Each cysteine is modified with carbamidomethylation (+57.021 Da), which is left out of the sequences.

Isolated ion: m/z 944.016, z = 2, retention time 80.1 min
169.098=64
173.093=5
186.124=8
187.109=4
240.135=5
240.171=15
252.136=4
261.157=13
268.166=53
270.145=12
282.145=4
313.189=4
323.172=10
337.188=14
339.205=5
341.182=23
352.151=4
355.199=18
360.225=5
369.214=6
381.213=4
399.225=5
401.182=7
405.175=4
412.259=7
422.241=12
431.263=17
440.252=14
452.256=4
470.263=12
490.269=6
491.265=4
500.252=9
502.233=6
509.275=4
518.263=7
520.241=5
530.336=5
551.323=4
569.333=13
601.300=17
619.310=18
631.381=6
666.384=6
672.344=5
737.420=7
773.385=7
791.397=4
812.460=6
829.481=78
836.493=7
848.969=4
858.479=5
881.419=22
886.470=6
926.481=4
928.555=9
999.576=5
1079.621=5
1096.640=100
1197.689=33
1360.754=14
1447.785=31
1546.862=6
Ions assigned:
y11: 1096.640
y8: 829.481
internal AP: 169.098
internal PAV: 268.166
y12: 1197.689
y14: 1447.785
b4: 341.182
internal PAVS: 355.199
internal PAVSYT: 619.310
y4: 431.263
y13: 1360.754
b5: 440.252
internal PTTVAV: 569.333
y2: 261.157
internal PTTVA: 470.263
b3: 270.145
b5-H2O: 422.241
b4-H2O: 323.172
y9: 928.555
internal PAVSY: 518.263
b8-H2O: 773.385
a5: 412.259
internal TPAV: 369.214
y6: 631.381
y15: 1546.862
y8-NH3: 812.460
internal VPTT: 399.225
y3: 360.225
b2: 173.093
y5: 530.336
internal APAV: 339.205
b7-H2O: 672.344
internal APA: 240.135
y11-NH3: 1079.621
b6-H2O: 509.275
a4: 313.189
y17-H2O++: 848.969
internal SYT: 352.151
b8: 791.397
b3-H2O: 252.136
internal VS: 187.109
Likeliest peptide: TAPAVSYTPAVPTTVAVNK
Conf.: 99%
Other contenders: none close
Modified residues: none
Elemental formula: C85H139N21O27
Calculated mass: 1886.0149 Da
Bond coverage: 14 of 18
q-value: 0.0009
Measured neutral mass: 1886.017 Da

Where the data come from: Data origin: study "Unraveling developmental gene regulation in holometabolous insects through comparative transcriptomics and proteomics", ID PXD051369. Origin (species): Bombyx mori. Protease: trypsin. The mass spectrometer used was Orbitrap Exploris 480, with HCD as the fragmentation method.